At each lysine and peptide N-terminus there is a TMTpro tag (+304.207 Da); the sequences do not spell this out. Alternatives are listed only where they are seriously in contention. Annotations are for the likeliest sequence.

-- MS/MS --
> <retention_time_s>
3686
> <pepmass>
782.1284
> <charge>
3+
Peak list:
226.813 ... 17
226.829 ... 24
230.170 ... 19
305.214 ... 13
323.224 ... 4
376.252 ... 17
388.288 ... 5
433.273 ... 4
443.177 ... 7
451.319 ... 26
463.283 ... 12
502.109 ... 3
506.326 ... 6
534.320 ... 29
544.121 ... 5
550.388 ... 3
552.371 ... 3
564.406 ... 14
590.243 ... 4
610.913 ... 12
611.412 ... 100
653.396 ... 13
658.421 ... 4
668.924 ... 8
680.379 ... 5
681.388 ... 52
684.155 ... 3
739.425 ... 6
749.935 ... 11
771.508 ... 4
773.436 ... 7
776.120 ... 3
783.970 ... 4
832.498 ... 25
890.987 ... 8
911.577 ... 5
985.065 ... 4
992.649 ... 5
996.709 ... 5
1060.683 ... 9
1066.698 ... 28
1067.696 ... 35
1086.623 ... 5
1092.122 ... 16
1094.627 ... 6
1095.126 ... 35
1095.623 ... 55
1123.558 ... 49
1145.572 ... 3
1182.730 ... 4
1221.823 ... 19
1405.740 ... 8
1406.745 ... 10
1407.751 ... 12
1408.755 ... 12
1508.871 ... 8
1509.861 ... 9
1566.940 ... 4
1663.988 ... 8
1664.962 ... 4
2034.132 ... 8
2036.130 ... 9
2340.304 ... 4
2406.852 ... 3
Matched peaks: whole tag 305.214, b1 376.252, internal PTED 443.177, y1 451.319, b2 463.283, a3 506.326, b3 534.320, y2 564.406, y5(2+) 611.412, a4 653.396, internal PQK 658.421, y6(2+) 668.924, b4 681.388, internal PQKL 771.508, precursor-18(3+) 776.120, y8(2+) 783.970, y9(2+) 832.498, b11(2+) 890.987, y12(2+) 985.065, y3 996.709, b8 1123.558, y5 1221.823, y8 1566.940, y9 1663.988
Candidate peptides:
1) ASAFPTEDPQKLK, 0.99
Elemental formula: C88[13C]21H177N19[15N]6O30
Mass error: +0.6 ppm
Cleavages seen: 10 of 12
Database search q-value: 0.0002
Measured neutral mass: 2343.363 Da
Stretches of unproven order: T6-E7, P9-Q10

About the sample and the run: Enzyme used for proteolysis: trypsin. Recorded on Orbitrap Fusion Lumos.